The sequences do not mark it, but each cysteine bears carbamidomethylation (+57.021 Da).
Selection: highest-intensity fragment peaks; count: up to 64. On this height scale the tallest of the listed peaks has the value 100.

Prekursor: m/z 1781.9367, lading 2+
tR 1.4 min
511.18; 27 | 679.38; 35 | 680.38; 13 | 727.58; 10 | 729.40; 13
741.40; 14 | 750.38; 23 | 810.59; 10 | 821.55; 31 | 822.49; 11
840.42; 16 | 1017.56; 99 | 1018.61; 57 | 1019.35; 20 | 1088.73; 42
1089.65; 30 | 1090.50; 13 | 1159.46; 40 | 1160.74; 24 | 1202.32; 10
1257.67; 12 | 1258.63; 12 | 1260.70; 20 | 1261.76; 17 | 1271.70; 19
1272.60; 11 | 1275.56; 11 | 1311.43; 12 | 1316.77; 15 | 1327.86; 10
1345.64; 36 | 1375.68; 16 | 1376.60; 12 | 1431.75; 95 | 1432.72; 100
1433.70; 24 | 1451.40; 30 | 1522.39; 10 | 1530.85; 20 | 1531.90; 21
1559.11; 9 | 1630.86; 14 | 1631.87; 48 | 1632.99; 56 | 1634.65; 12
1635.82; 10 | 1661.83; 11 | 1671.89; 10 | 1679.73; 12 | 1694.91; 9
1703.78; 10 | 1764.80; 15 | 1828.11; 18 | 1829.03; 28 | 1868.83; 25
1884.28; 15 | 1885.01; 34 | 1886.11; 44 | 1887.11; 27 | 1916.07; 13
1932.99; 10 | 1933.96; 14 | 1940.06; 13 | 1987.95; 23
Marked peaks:
- y5+, 511.18
- y7+, 679.38
- y8+, 750.38
- y9+, 821.55
- y11+, 1017.56
- y12+, 1088.73
- y13+, 1159.46
- y14+, 1260.70
- y16+, 1431.75
- y17+, 1530.85
- y18+, 1631.87
- y20+, 1828.11
- y21+, 1885.01
- y36++, 1630.86
- b15+, 1433.70
- b13-H2O+, 1271.70
- b18-NH3+, 1661.83
- y7+ iso1, 680.38
- y9+ iso1, 822.49
- y11+ iso1, 1018.61
- y12+ iso1, 1089.65
- y14+ iso1, 1261.76
- y16+ iso1, 1432.72
- y17+ iso1, 1531.90
- y18+ iso1, 1632.99
- y21+ iso1, 1886.11
First choice: TNSSSSVLVGPLFGSSGTGPVTVGNTAAPVAAPAPVAPK [probable, 90%]
Modifications: none; Molecular formula: C157H256N42O52; Calculated mass: 3561.8679 Da; Mass error: -2.5 ppm; Intensity explained: 62%; Backbone bonds with an ion: 15 of 38; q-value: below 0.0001; Neutral mass: 3561.859 Da

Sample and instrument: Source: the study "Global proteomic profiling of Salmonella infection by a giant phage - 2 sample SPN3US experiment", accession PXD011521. Digestion protease: trypsin. Data acquired on LTQ Orbitrap Velos. The fragment scans are low resolution (about ±0.5 m/z).